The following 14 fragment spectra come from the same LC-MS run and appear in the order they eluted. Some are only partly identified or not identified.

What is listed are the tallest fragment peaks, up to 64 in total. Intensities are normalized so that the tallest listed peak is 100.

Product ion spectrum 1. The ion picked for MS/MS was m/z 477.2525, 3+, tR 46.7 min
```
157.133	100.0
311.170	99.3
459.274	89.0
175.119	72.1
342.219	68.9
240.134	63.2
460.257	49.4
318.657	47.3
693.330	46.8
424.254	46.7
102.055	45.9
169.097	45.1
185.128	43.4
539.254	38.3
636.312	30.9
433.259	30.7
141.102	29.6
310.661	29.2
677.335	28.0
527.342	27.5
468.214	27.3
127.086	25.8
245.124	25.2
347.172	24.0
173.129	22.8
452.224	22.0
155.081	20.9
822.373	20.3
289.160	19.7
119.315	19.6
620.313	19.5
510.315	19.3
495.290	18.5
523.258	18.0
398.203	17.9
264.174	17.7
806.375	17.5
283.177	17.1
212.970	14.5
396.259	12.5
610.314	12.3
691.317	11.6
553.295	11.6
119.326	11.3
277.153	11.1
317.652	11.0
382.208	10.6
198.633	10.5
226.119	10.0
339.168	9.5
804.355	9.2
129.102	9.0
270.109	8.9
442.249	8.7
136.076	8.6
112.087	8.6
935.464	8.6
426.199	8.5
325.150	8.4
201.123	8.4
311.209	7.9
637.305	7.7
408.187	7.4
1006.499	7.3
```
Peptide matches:
1. ALPAAAIEGP[+15.9949]AYNR (favoured)
Marked peaks: {"imm. E": 102.055, "imm. R-NH3": 112.087, "imm. Y": 136.076, "a2": 157.133, "y1": 175.119, "b2": 185.128, "internal-PAA": 240.134, "b3-H2O": 264.174, "y2": 289.160, "internal-PAAA": 311.170, "y5++": 318.657, "y6++": 347.172, "a5": 396.259, "b5": 424.254, "y3": 452.224, "b6": 495.290, "y4": 523.258, "internal-PAAAIE": 553.295, "y5": 636.312, "y6": 693.330, "y7-H2O": 804.355, "y7": 822.373, "y8": 935.464, "y9": 1006.499}

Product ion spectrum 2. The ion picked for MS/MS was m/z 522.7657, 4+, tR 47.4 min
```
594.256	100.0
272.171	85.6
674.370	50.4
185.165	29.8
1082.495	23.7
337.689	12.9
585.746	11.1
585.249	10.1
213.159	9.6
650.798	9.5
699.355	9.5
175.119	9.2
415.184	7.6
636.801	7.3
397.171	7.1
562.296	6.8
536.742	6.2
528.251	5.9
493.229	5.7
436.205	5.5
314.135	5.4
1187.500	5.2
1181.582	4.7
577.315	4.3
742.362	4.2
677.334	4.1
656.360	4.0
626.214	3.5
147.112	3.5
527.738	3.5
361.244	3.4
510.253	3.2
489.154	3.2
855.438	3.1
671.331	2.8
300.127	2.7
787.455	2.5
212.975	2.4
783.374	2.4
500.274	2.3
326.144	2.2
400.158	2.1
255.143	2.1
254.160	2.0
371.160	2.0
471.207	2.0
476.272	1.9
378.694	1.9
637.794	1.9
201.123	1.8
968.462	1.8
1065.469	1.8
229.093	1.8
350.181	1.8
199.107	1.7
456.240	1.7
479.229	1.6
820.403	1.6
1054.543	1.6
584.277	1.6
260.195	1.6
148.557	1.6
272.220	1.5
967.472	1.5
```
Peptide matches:
1. REYLHGDNSDIIPTDTIK as its M+1 isotope (secure)
Matched intensity: 52%
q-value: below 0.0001
Stretches of unproven order: R1-L4
Marked peaks: {"y1": 147.112, "internal-PT": 199.107, "y2": 260.195, "internal-PTD": 314.135, "y6++": 337.689, "b5++": 350.181, "y3": 361.244, "b6++": 378.694, "internal-PTDT": 415.184, "b7++": 436.205, "y4": 476.272, "b8++": 493.229, "b9-H2O++": 527.738, "b9++": 536.742, "b4": 562.296, "y5": 577.315, "b10-H2O++": 585.249, "b10-NH3++": 585.746, "b10++": 594.256, "b11++": 650.798, "y6-H2O": 656.360, "y6": 674.370, "b5": 699.355, "y7": 787.455, "b10": 1187.500}

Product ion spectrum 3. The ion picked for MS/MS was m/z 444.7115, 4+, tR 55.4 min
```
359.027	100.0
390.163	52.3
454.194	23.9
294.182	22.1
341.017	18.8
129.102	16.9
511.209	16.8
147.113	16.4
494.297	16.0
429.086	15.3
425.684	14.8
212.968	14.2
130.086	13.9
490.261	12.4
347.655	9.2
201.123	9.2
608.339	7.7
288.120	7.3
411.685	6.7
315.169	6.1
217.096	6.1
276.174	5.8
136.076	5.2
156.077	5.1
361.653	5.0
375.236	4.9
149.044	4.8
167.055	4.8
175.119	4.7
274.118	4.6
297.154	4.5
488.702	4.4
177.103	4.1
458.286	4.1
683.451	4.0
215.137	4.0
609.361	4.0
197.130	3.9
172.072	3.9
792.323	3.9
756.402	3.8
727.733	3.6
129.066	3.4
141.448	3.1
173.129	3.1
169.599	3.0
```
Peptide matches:
1. HN[+0.9840]HQGFGAGNFNSLFK (favoured)
2. HNHQ[+0.9840]GFGAGNFNSLFK (outside chance)
Marked peaks (first sequence): {"internal-GA": 129.066, "y1-H2O": 129.102, "y1-NH3": 130.086, "y1": 147.113, "internal-GN": 172.072, "internal-SL-CO": 173.129, "internal-SL": 201.123, "b5++": 288.120, "y2": 294.182, "internal-NSL-H2O": 297.154, "internal-NSL": 315.169, "b6++": 361.653, "b7++": 390.163, "b8++": 425.684, "b9++": 454.194, "y4": 494.297, "b10++": 511.209, "y5": 608.339}

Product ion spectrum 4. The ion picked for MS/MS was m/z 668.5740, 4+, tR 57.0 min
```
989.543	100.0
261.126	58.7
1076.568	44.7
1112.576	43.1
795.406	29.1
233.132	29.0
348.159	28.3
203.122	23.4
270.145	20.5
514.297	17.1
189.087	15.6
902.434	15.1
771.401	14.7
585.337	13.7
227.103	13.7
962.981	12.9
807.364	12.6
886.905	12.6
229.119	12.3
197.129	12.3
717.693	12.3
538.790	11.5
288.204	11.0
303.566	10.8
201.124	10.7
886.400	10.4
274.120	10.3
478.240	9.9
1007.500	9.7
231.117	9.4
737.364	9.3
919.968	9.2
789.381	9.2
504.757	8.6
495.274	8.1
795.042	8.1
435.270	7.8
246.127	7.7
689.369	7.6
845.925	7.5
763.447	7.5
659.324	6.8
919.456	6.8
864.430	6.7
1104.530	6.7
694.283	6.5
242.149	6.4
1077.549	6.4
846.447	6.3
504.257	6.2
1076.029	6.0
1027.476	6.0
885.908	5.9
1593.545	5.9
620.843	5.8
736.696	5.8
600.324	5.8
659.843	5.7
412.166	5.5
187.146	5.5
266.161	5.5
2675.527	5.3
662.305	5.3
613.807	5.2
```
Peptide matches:
1. STVC[+71.0371]GPESFTPDHKPLMGEAPELR as its M+2 isotope (secure)
Matched intensity: 30%
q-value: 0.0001
Stretches of unproven order: S1-T2, V3-C4, P6-E7, P11-D12, P15-L16, G18-E19, P21-E22, L23-R24
Marked peaks: {"b2": 189.087, "b3-H2O": 270.145, "y2": 288.204, "internal-PDHK": 478.240, "y4": 514.297, "y5": 585.337, "y11++": 620.843, "y12++": 689.369, "y19+++": 717.693, "y20+++": 736.696, "y7": 771.401, "y14++": 795.406, "y15++": 845.925, "y8": 902.434, "y16++": 919.456, "y17++": 962.981, "y19++": 1076.029, "y20++": 1104.530, "y10": 1112.576}

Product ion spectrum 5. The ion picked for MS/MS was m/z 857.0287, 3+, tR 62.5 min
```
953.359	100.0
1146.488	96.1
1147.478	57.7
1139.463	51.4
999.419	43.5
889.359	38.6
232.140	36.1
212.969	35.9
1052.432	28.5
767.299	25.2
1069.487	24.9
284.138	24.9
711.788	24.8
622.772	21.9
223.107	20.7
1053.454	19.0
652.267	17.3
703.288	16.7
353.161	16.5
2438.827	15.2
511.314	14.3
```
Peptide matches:
1. SYQAEHGPEFPWSVGEDM[+15.9949]SADGR as its M+1 isotope (probable)
Matched intensity: 72%
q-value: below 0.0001
Stretches of unproven order: S1-E9, P11-W12, G15-E16, M18-D21, G22-R23
Marked peaks: {"a2": 223.107, "y2": 232.140, "internal-PW": 284.138, "y6": 652.267, "y13-NH3++": 703.288, "y13++": 711.788, "y7": 767.299, "y9-CH4SO": 889.359, "y9": 953.359, "b9": 999.419, "y10": 1052.432, "y11": 1139.463, "b10": 1146.488}

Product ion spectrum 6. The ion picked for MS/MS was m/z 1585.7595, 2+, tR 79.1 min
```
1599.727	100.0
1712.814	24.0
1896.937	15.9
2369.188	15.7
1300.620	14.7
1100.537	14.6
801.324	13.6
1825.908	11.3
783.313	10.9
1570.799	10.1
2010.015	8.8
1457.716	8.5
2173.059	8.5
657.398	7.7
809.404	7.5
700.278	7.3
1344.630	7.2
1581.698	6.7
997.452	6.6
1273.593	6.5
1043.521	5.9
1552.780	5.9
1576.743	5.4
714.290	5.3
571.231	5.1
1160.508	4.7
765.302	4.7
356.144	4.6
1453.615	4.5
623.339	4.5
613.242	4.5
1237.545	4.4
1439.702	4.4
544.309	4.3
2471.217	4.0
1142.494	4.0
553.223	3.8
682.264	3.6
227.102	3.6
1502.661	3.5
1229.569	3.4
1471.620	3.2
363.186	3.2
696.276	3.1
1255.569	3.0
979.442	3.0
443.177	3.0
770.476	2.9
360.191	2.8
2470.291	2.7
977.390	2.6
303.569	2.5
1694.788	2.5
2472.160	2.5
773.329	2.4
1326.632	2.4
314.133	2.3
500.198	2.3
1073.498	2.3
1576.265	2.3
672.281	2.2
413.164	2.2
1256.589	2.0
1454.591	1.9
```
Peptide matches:
1. SPEEGAETPVYLALLPSDAEGPHGEFISEK as its M+1 isotope (secure)
Matched intensity: 89%
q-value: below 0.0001
Stretches of unproven order: S1-E3, P9-V10, S17-D18, P22-H23, G24-E25, F26-I27, S28-K30
Marked peaks: {"internal-PE": 227.102, "b3": 314.133, "internal-PEE": 356.144, "internal-PVY": 360.191, "y3": 363.186, "internal-PEEG": 413.164, "b4": 443.177, "b5": 500.198, "internal-PVYLA": 544.309, "b6-H2O": 553.223, "b6": 571.231, "internal-PEEGAE": 613.242, "y5": 623.339, "internal-PVYLAL": 657.398, "a7": 672.281, "b7-H2O": 682.264, "b7": 700.278, "a8": 773.329, "b8-H2O": 783.313, "b8": 801.324, "y7": 809.404, "b10-H2O": 979.442, "b10": 997.452, "y9": 1043.521, "y10": 1100.537, "b11-H2O": 1142.494, "b11": 1160.508, "y11": 1229.569, "b12-H2O": 1255.569, "b12": 1273.593, "y12": 1300.620, "b13-H2O": 1326.632, "b13": 1344.630, "b14-H2O": 1439.702, "b14": 1457.716, "y14": 1502.661, "b15-H2O": 1552.780, "b15": 1570.799, "precursor-H2O++": 1576.265, "precursor-NH3++": 1576.743, "y15-H2O": 1581.698, "y15": 1599.727, "y16-H2O": 1694.788, "y16": 1712.814, "y17": 1825.908, "y18": 1896.937, "y19": 2010.015, "y20": 2173.059, "y22": 2369.188}

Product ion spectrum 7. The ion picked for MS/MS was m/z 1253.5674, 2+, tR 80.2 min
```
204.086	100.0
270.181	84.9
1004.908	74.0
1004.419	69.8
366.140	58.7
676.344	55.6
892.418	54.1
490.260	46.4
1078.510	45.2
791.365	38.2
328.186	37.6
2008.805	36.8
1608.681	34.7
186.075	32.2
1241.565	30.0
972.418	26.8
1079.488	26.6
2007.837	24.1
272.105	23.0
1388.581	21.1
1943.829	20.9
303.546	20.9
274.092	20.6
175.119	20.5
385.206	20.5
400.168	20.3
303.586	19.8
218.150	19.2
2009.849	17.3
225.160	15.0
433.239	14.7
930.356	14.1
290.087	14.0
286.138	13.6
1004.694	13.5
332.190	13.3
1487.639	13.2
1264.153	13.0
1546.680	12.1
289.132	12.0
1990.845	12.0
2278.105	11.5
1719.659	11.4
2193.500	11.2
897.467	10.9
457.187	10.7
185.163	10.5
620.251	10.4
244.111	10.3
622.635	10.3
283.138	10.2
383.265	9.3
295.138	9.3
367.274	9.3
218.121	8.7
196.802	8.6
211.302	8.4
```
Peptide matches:
1. GIVLDPC[+71.0371]QGYM[+15.9949]YWTDWGTNAK as its M+1 isotope (secure)
Matched intensity: 52%
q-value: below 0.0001
Stretches of unproven order: G1-V3, P6-Q8, G9-Y10, A20-K21
Marked peaks: {"y2": 218.150, "internal-PC[+71.0371]-CO": 244.111, "b3": 270.181, "internal-PC[+71.0371]": 272.105, "internal-VLD": 328.186, "y3": 332.190, "b4": 383.265, "internal-PC[+71.0371]Q": 400.168, "y4": 433.239, "internal-PC[+71.0371]QG": 457.187, "y5": 490.260, "internal-PC[+71.0371]QGY": 620.251, "y6": 676.344, "y7": 791.365, "y8": 892.418, "b8": 897.467, "y16-CH4SO++": 972.418, "y16++": 1004.419, "y9": 1078.510, "y10": 1241.565, "y11": 1388.581, "y13": 1608.681, "y16-CH4SO": 1943.829, "y16-NH3": 1990.845, "y16": 2007.837}

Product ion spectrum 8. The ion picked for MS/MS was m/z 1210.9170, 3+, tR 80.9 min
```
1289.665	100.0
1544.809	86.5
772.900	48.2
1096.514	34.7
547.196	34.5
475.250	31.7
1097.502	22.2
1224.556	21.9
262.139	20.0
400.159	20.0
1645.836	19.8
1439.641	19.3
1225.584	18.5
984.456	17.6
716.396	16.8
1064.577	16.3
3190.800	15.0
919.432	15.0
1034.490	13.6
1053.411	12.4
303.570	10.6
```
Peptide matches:
1. DHFM[+15.9949]PPELLQSQSDTLETPSAPESFIQINVDK as its M+1 isotope (probable)
Matched intensity: 82%
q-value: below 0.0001
Stretches of unproven order: D1-F3, P5-L9, S11-Q12, S13-E17, P19-A21, P22-I26, Q27-I28, N29-V30, D31-K32
Marked peaks: {"y2": 262.139, "b3": 400.159, "y4": 475.250, "b4": 547.196, "y6": 716.396, "y14++": 772.900, "b16-H2O++": 919.432, "b17-NH3++": 984.456, "b9": 1096.514, "b10": 1224.556, "y11": 1289.665, "b12": 1439.641, "y14": 1544.809, "y15": 1645.836}

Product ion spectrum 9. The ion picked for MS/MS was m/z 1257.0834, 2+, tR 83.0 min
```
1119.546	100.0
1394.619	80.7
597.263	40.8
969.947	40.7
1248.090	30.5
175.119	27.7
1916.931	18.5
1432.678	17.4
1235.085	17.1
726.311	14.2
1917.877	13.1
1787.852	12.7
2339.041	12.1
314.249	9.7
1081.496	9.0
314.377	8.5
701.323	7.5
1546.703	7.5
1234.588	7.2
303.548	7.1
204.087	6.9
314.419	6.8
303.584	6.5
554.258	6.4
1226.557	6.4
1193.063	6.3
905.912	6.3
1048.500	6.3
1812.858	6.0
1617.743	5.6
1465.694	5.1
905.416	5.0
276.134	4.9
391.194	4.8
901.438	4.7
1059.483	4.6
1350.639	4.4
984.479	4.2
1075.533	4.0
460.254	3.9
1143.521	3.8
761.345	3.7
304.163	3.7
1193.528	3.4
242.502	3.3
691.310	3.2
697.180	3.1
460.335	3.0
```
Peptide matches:
1. AGFALDEGLANPTDAFTVFYSER, carrying a sodium ion in place of a proton (+21.982 Da) at an undetermined site (probable)
Marked peaks: {"y1": 175.119, "b3": 276.134, "y2": 304.163, "y3": 391.194, "b5": 460.254, "y4": 554.258, "b6": 597.263, "y5": 701.323, "b7": 726.311, "y7": 901.438, "y8": 1048.500, "b11": 1081.496, "y9": 1119.546, "y21++": 1193.063, "y10": 1234.588, "precursor-H2O++": 1248.090, "b14": 1394.619, "y12": 1432.678, "y13": 1546.703, "y14": 1617.743, "y16": 1787.852, "b18": 1812.858, "y17": 1916.931, "b22": 2339.041}

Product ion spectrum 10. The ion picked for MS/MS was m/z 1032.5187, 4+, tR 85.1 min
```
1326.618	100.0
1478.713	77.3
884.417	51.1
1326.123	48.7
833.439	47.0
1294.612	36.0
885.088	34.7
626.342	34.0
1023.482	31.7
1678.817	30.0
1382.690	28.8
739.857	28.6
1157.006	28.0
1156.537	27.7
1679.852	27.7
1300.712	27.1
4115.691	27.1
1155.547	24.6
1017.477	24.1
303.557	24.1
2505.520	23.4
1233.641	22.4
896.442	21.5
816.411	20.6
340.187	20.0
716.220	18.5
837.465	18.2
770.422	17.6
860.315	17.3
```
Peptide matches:
1. TLYDIQVLSLSQLPEIEDM[+15.9949]EISLPNIHYFNIDMSK as its M+2 isotope (uncertain)
Marked peaks: {"internal-LPE": 340.187, "y12++": 739.857, "b7-NH3": 816.411, "b7": 833.439, "y22+++": 884.417, "y15++": 896.442, "y8": 1017.477, "y19++": 1156.537, "y22++": 1326.123, "y22++ M+1": 1326.618, "y23++": 1382.690, "y12": 1478.713, "y14": 1678.817}

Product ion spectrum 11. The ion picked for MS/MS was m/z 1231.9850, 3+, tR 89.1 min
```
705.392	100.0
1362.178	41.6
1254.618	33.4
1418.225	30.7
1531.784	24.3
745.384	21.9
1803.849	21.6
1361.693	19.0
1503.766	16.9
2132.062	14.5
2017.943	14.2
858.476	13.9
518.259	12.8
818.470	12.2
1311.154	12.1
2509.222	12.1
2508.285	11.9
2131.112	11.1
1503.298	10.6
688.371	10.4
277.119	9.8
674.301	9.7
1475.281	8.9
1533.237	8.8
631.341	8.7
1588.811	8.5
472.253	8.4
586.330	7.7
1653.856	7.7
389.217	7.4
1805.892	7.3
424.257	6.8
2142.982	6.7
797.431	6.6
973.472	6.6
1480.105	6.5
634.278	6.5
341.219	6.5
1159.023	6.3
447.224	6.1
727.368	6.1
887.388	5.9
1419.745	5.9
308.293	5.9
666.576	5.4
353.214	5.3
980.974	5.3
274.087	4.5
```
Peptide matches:
1. AAVFELGGILTLPSATSFWDRAEEELALPGGFLSK as its M+1 isotope (probable)
Matched intensity: 57%
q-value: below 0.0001
Stretches of unproven order: A1-F4, P13-A27, P29-K35
Marked peaks: {"internal-FE": 277.119, "internal-LGGI": 341.219, "b4": 389.217, "internal-AVFE": 447.224, "internal-PGGFL": 472.253, "b5": 518.259, "b6": 631.341, "b7": 688.371, "y7": 705.392, "b8-H2O": 727.368, "b8": 745.384, "y8": 818.470, "b9": 858.476, "y23++": 1254.618, "y24++": 1311.154, "y25++": 1361.693, "y26++": 1418.225, "y28++": 1503.298, "y29++": 1531.784, "y23": 2508.285}

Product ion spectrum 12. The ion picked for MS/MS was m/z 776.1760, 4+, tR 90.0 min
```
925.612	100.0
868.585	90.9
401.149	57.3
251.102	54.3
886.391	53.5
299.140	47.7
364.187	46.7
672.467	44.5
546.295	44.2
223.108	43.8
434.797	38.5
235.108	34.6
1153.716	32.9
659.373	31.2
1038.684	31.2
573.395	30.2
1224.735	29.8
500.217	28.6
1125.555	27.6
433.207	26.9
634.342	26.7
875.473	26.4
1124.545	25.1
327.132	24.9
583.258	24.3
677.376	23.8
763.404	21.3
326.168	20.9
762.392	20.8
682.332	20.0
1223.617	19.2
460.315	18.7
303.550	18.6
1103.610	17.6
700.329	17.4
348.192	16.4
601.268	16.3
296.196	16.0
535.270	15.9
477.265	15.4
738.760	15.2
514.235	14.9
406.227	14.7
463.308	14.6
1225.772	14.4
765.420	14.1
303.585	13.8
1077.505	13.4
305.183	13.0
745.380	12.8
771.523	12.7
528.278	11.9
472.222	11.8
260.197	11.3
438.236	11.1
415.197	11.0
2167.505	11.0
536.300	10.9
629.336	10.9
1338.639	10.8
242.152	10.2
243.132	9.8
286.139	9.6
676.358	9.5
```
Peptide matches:
1. SYLLSLPMGDVPIDGMSVADLGPVVLSLLK as its M+2 isotope (probable)
Matched intensity: 55%
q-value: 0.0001
Stretches of unproven order: S1-Y2, S5-L6, P7-V18, S27-L28, L29-K30
Marked peaks: {"a2": 223.108, "b2": 251.102, "y2": 260.197, "internal-IDG": 286.139, "internal-PVV": 296.196, "internal-PID": 326.168, "b3": 364.187, "internal-PMGD": 401.149, "y8++": 434.797, "y4": 460.315, "y9++": 463.308, "b4": 477.265, "internal-PMGDV": 500.217, "internal-PIDGM": 514.235, "b5-H2O": 546.295, "y5": 573.395, "internal-PIDGMS": 601.268, "b6-H2O": 659.373, "y6": 672.467, "b6": 677.376, "y7": 771.523, "y8": 868.585, "y9": 925.612, "y10": 1038.684, "y11": 1153.716, "y12": 1224.735}

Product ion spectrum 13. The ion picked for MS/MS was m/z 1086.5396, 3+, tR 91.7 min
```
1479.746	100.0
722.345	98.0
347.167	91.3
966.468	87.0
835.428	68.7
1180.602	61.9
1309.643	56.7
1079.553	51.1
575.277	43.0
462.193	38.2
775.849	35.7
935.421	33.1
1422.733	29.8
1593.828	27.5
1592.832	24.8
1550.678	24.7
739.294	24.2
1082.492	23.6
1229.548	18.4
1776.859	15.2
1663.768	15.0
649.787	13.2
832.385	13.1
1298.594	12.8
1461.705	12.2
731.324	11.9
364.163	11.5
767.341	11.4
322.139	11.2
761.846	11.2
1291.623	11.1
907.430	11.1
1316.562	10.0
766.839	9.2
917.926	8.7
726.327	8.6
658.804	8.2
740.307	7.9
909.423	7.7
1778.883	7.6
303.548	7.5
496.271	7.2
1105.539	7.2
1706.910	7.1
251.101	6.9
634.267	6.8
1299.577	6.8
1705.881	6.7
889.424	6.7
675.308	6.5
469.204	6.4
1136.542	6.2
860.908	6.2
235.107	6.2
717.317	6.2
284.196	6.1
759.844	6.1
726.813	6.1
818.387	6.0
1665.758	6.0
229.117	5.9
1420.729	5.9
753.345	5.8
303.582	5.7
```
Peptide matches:
1. GSDVEHNPVFFSYAILGLETIMLFIDGDR as its M+2 isotope (secure)
Matched intensity: 83%
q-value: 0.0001
Stretches of unproven order: G1-N7, P8-V9, Y13-A14, G27-R29
Marked peaks: {"internal-VE": 229.117, "internal-FS": 235.107, "internal-SY": 251.101, "internal-ILG": 284.196, "internal-SYA": 322.139, "y3": 347.167, "y4": 462.193, "internal-FSYA": 469.204, "y5": 575.277, "b12-H2O++": 649.787, "b12++": 658.804, "y6": 722.345, "b13-H2O++": 731.324, "b7": 739.294, "b14-H2O++": 766.839, "b14-NH3++": 767.341, "b14++": 775.849, "b15++": 832.385, "y7": 835.428, "a9": 907.430, "b9": 935.421, "y8": 966.468, "y9": 1079.553, "b10": 1082.492, "y10": 1180.602, "b11": 1229.548, "y11-H2O": 1291.623, "y11": 1309.643, "y12": 1422.733, "y13": 1479.746, "b14": 1550.678, "y14": 1592.832, "y14 M+1": 1593.828, "b15": 1663.768, "b16": 1776.859}

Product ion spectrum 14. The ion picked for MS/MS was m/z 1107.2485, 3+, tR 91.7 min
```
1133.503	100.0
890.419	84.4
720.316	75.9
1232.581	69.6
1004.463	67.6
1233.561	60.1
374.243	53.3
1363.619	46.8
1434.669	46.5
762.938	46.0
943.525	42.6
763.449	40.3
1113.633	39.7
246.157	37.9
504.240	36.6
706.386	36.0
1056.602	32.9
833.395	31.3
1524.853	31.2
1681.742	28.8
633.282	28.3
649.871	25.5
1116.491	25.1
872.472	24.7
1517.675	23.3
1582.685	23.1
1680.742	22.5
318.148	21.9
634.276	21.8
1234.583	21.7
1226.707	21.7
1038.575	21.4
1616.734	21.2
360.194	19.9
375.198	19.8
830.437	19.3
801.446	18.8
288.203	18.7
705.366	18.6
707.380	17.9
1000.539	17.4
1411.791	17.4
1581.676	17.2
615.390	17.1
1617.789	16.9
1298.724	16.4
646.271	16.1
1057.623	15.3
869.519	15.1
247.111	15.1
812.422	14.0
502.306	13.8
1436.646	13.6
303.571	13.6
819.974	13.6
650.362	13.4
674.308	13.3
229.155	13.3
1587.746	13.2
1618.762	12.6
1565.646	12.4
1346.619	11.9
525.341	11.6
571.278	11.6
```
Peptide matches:
1. ILFLGAGEAALGIANLIVM[+15.9949]AMVENGLSEEEAR as its M+2 isotope (secure)
Matched intensity: 62%
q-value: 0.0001
Stretches of unproven order: I1-F3, L4-A6, G7-E8, A14-N15, A31-R32
Marked peaks: {"y2": 246.157, "internal-VM[+15.9949]": 247.111, "internal-VM[+15.9949]A": 318.148, "internal-IVM[+15.9949]": 360.194, "b3": 374.243, "y3": 375.198, "y4": 504.240, "b6": 615.390, "y5": 633.282, "y6": 720.316, "b8": 801.446, "y7": 833.395, "b9": 872.472, "y8": 890.419, "b10": 943.525, "y9": 1004.463, "b11": 1056.602, "b12": 1113.633, "y10-NH3": 1116.491, "y10": 1133.503, "b13": 1226.707, "y11": 1232.581, "y12": 1363.619, "b15": 1411.791, "y13": 1434.669, "b16": 1524.853, "y14": 1581.676, "y14 M+1": 1582.685, "y15": 1680.742, "y15 M+1": 1681.742}

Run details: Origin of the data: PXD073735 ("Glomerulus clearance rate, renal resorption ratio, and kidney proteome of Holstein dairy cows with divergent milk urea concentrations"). Organism: Bos taurus. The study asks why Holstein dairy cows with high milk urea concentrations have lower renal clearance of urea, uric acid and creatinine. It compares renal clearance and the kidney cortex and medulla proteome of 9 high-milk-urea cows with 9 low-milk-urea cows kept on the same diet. Experimental condition: strain: German Holstein; material: kidney cortex and medulla; medium: total mixed ration, 15% crude protein. The protease used was trypsin. Instrument of acquisition: Q Exactive HF.